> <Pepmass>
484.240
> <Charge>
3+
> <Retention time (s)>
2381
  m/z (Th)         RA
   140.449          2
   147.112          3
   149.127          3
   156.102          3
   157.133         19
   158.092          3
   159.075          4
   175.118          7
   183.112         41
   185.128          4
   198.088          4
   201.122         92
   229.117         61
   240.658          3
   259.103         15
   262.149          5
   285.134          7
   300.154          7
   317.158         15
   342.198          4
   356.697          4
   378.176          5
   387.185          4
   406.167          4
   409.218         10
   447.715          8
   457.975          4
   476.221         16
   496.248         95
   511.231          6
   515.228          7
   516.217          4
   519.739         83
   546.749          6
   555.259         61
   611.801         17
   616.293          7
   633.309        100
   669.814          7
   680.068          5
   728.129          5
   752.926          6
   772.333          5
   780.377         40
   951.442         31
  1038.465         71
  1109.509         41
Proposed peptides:
* LDLASGNFHSFSR, probability 0.99
Modified residues: none
Formula: C64H95N19O20
Intensity explained: 87%
Bonds covered: 11 of 12
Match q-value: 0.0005
Species: Arabidopsis thaliana
Observed mass: 1449.698 Da
Termini: one end was not made by the enzyme
Order not shown by the fragments: L1-D2
Peak identities: 175.118 = y1+, 262.149 = y2+, 409.218 = y3+, 496.248 = y4+, 633.309 = y5+, 317.158 = y5++, 780.377 = y6+, 447.715 = y7++, 951.442 = y8+, 476.221 = y8++, 1038.465 = y9+, 519.739 = y9++, 1109.509 = y10+, 555.259 = y10++, 611.801 = y11++, 229.117 = b2+, 342.198 = b3+, 158.092 = y1-NH3+, 511.231 = y9-NH3++, 546.749 = y10-NH3++, 201.122 = a2+, 157.133 = int LA-CO, 159.075 = int AS, 185.128 = int LA, 259.103 = int SGN, 285.134 = int FH, 300.154 = int DLA, 387.185 = int DLAS

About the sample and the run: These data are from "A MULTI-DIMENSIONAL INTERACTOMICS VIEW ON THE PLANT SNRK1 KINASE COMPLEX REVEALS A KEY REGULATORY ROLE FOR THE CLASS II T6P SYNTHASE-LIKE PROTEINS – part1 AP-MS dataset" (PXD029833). Taxon: Arabidopsis thaliana. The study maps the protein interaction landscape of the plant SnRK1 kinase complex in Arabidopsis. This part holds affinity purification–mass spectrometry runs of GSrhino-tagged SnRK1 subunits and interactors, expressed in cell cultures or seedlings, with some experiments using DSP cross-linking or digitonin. Proteolysis: trypsin.